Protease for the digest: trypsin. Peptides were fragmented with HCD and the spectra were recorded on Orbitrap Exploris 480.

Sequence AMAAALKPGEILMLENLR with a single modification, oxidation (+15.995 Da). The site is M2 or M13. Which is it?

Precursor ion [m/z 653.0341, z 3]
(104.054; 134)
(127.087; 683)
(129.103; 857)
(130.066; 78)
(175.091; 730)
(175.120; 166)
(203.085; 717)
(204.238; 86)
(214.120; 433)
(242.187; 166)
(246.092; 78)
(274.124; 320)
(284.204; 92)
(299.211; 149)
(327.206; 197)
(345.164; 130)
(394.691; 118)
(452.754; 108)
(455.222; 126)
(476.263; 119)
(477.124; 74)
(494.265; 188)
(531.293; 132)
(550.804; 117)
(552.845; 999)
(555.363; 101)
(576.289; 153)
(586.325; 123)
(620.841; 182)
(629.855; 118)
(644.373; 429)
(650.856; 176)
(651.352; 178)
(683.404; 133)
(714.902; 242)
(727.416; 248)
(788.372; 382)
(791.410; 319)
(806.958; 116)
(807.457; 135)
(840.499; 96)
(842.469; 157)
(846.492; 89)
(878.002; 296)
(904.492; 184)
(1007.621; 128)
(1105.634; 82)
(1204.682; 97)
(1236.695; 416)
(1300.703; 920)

The location is M13: AMAAALKPGEILM[Oxidation]LENLR. On the basis of b2 at 203.085, b3 at 274.124 and y11 at 1300.703, the site that fits is M13, not M2.

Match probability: 90%
Interpreted peaks: 104.054 imm M, 175.091 a2, 175.120 y1, 203.085 b2, 214.120 internal AAA, 242.187 internal LK, 274.124 b3, 327.206 internal AAAL, 345.164 b4, 452.754 y7++, 531.293 y4, 644.373 y5, 650.856 y11++, 651.352 y11++ isotope, 714.902 y12++, 727.416 y6-CH4SO, 791.410 y6, 806.958 y14++, 807.457 y14++ isotope, 840.499 y7-CH4SO, 842.469 y15++, 878.002 y16++, 904.492 y7, 1300.703 y11